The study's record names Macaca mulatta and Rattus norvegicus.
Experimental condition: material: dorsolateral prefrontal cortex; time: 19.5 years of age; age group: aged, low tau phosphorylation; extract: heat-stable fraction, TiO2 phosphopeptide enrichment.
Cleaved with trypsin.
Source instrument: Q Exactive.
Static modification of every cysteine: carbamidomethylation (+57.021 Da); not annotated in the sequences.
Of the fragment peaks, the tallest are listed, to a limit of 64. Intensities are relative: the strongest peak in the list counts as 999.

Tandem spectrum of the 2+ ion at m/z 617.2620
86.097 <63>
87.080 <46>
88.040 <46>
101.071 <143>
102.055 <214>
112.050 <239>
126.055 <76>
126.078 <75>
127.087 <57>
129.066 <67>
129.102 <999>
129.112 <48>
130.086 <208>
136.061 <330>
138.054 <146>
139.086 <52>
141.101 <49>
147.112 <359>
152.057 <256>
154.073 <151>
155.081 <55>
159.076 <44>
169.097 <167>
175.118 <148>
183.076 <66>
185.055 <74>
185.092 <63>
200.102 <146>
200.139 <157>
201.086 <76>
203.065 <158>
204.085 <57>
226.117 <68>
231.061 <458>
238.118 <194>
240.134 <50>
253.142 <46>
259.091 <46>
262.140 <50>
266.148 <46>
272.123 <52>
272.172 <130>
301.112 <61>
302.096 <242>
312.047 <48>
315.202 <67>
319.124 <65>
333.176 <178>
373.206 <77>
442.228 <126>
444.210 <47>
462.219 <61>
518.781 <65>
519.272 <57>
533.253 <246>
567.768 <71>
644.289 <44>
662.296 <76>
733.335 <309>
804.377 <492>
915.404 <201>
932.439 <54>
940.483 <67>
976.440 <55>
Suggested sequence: DDAQAAEAEAN(deam)K [confident, 99%]
Modified residues: deamidation on N11
Elemental formula: C48H76N14O24
Calculated mass: 1232.5157 Da
Explained intensity: 53%
Cleavages seen: 10 of 11
Precursor neutral mass: 1232.509 Da
Identified fragments:
* 88.04 = a1
* 101.07 = Imm-Q
* 102.06 = Imm-E
* 129.10 = y1-18
* 130.09 = y1-17
* 147.11 = y1
* 203.07 = a2
* 231.06 = b2
* 262.14 = y2
* 272.12 = int AAE
* 302.10 = b3
* 333.18 = y3
* 444.21 = y4-18
* 462.22 = y4
* 533.25 = y5
* 644.29 = y6-18
* 662.30 = y6
* 733.34 = y7
* 804.38 = y8
* 915.40 = y9-17
* 932.44 = y9